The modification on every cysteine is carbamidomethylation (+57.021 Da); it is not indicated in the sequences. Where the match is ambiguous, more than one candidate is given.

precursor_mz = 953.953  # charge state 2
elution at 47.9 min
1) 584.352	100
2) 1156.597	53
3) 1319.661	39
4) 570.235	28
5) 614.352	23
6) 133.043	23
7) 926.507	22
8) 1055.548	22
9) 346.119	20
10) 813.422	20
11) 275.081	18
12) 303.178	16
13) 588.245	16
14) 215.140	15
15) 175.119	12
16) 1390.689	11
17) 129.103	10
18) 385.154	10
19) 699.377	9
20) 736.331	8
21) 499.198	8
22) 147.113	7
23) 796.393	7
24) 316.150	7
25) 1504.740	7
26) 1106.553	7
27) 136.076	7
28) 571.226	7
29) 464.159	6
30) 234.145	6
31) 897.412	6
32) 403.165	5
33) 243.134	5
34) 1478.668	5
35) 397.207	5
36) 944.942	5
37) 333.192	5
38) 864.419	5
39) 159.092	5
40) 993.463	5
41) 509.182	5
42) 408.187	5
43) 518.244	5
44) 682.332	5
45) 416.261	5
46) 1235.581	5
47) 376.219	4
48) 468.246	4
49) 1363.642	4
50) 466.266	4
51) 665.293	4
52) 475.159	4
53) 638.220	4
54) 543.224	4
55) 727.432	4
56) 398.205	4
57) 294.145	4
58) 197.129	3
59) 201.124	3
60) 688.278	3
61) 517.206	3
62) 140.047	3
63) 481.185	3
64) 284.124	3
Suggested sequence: ISDIDQELEKAGENMSK (0.90)
Modifications: none
Chemical formula: C78H131N21O32S
Intensity explained: 14%
Bond coverage: 13 of 16
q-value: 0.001
Source protein: Tropomyosin-2-like (LOC116287308, A0A6P8H2K8)
Measured neutral mass: 1905.891 Da
Peak identities:
y(1)-H2O	129.10
y(1)	147.11
b(2)	201.12
y(2)	234.15
b(3)	316.15
y(6)	665.29
y(12)^2	682.33
y(7)	736.33
y(14)^2	796.39
y(8)	864.42
y(16)^2	897.41
p-H2O^2	944.94
y(9)	993.46
y(10)	1106.55
y(11)	1235.58
y(12)	1363.64
y(13)	1478.67

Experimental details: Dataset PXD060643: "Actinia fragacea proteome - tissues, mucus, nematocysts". The sample analysed here came from Actinia fragacea. Recorded for this sample: extract: SDT buffer protein extract, trypsin digest. Protein cleavage by trypsin. Instrument: Q Exactive HF; fragmentation: HCD.